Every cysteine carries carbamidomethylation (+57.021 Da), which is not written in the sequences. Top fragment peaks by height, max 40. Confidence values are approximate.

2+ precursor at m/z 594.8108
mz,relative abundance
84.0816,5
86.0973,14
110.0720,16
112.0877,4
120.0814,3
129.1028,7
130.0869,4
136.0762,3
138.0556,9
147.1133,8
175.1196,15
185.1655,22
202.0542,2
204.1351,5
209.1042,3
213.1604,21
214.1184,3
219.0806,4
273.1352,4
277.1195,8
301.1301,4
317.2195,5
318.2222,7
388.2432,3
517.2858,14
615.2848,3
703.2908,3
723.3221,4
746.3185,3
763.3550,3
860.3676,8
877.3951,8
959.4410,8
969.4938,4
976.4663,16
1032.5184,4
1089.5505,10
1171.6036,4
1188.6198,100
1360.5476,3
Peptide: VLVNMDEGRR [0.99]
Modified residues: none
Elemental formula: C48H85N17O16S
Error: -0.9 ppm
Cleavages seen: 7 of 9
Taxon: Streptomyces rimosus
Marked peaks:
* 86.0973 = Imm-L/I
* 112.0877 = Imm-R-NH3
* 175.1196 = y1+
* 185.1655 = a2+
* 213.1604 = b2+
* 388.2432 = y3+
* 517.2858 = y4+
* 615.2848 = y5-NH3+
* 763.3550 = y6+
* 860.3676 = y7-NH3+
* 877.3951 = y7+
* 959.4410 = y8-NH3+
* 976.4663 = y8+
* 1089.5505 = y9+
* 1188.6198 = prec+

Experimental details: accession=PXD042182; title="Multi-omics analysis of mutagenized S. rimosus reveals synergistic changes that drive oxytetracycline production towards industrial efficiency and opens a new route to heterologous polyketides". The sample comes from Streptomyces rimosus subsp. rimosus. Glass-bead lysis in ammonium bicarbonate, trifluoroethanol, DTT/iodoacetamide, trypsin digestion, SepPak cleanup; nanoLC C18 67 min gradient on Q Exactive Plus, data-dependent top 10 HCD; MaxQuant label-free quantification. Sample details: material: cells. The protease used was trypsin. The peak lists were processed by MaxQuant, which moves fragments of known charge to their 1+ m/z.